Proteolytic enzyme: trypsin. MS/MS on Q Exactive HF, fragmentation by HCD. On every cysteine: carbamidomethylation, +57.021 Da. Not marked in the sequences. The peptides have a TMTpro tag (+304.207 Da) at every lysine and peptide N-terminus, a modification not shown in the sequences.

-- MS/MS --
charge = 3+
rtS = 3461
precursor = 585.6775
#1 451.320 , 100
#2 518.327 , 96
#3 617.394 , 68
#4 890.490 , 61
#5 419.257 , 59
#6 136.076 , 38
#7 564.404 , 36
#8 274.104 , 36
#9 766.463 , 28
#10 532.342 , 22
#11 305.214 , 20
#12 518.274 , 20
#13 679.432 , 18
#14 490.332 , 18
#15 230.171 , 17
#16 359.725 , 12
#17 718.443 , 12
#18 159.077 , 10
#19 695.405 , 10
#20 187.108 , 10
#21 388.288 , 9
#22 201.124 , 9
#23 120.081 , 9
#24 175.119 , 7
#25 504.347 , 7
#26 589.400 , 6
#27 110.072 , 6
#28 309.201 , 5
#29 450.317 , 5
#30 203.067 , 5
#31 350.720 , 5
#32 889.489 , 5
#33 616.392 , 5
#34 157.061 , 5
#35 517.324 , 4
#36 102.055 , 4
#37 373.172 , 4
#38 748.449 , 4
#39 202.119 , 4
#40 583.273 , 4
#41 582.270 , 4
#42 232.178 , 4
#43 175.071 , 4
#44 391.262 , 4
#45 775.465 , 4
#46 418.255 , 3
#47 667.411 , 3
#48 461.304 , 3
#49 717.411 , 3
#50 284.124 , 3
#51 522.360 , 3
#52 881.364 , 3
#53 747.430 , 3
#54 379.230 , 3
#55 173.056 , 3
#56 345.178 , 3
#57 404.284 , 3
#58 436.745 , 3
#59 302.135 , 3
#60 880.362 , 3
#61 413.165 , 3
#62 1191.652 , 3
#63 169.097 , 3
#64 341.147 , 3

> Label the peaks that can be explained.
int TG 159.077; int VS-H2O 169.097; int GD 173.056; int SD-CO 175.071; int VS 187.108; int VT 201.124; int SD 203.067; int TGD 274.104; int DVS-H2O 284.124; int DVS 302.135; cleaved tag 305.214; int VTGD 373.172; a1 391.262; b1 419.257; y1 451.320; a2 490.332; b2 518.327; y2 564.404; a3 589.400; b3 617.394; y3 679.432; b4 718.443; y4-H2O 748.449; y4 766.463; b5 775.465; b6 890.490

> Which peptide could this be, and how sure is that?
NVVTGDVSDLK - secure

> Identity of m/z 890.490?
m/z 890.490 is labelled b6, which refers to the first 6 residues (NVVTGD), charge 1+.

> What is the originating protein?
Thioredoxin reductase 1, mitochondrial (NTR1, Q39243), residues 279 to 289 (other genes whose proteins hold it: 8).

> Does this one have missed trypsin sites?
None.

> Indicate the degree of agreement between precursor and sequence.
The expected m/z is 585.6763, making the error +2.0 ppm.